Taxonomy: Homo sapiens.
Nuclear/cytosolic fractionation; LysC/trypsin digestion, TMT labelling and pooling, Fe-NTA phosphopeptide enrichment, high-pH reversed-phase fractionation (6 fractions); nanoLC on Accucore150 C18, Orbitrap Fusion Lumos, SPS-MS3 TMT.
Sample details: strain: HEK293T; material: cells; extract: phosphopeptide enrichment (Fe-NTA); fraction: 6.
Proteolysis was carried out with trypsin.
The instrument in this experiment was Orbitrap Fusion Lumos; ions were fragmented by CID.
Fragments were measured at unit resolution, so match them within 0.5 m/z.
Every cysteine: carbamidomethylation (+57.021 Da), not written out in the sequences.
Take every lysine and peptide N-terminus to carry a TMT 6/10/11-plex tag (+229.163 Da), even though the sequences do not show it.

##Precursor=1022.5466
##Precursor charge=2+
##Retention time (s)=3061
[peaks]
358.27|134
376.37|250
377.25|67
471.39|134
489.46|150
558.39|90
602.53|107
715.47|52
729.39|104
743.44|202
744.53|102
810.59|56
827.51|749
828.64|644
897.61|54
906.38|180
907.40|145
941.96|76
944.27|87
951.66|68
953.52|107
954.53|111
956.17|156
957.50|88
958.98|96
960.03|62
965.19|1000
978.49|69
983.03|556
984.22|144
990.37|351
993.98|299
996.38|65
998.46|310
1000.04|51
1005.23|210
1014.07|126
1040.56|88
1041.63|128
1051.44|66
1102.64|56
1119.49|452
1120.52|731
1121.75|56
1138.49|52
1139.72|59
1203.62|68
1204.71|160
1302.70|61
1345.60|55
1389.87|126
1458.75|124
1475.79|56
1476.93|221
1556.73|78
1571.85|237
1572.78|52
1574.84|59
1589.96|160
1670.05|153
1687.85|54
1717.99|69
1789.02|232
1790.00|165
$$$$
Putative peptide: QISGQYSGS[+79.9663]PQLLK
Match probability: 95%
PTMs: phosphorylation on S9
Elemental formula: C82[13C]8H149N20[15N]2O29P
Precursor mass error: -1.0 ppm
Intensity explained: 29%
Bond coverage: 10 of 13
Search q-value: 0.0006
Protein: Dedicator of cytokinesis protein 7 (DOCK7, Q96N67)
Protein's organism: Homo sapiens
Measured neutral mass: 2043.079 Da
Stretches of unproven order: G4-Q5, G8-S9, P10-Q11
Identified fragments:
376.37 → y1 +K
489.46 → y2 +L
602.53 → y3 +L
827.51 → y5 +PQ
1051.44 → y7 +GS[+79.9663]
1138.49 → y8 +S
358.27 → b1 +Q
471.39 → b2 +I
558.39 → b3 +S
743.44 → b5 +GQ
906.38 → b6 +Y
810.59 → y5-NH3
953.52 → y7-H3PO4
1040.56 → y8-H3PO4
1203.62 → y9-H3PO4
1475.79 → y12-H3PO4
1556.73 → y12-NH3
1119.49 → b9-H3PO4
377.25 → y1 iso1
744.53 → b5 iso1